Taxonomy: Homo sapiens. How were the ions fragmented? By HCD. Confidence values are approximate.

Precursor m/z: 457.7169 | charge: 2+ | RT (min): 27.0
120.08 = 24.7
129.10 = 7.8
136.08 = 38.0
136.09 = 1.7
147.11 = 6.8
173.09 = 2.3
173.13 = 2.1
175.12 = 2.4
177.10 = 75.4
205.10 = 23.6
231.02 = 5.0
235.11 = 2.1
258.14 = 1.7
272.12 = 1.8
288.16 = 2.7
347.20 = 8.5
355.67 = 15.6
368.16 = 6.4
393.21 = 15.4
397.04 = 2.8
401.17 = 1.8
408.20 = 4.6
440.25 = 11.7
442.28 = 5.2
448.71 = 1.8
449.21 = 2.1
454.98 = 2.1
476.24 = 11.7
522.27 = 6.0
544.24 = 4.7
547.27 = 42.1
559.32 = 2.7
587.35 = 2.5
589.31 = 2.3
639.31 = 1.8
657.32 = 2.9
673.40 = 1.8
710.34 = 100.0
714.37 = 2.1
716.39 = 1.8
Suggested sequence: GFYAEAEK (firm)
Mods: none
Monoisotopic mass: 913.4181 Da
Error: +1.2 ppm
Matched intensity: 81%
Cleavages seen: 5 of 7
From protein: Golgin subfamily A member 7B (GOLGA7B, Q2TAP0)
Organism: Homo sapiens
Precursor neutral mass: 913.419 Da
Fragment matches: 120.08 = imm. F; 129.10 = y1-H2O; 136.08 = imm. Y; 147.11 = y1; 177.10 = a2; 205.10 = b2; 235.11 = int YA; 258.14 = y2-H2O; 272.12 = int AEA; 347.20 = y3; 355.67 = y6²⁺; 368.16 = b3; 401.17 = int AEAE; 448.71 = precursor-H2O²⁺; 476.24 = y4; 547.27 = y5; 710.34 = y6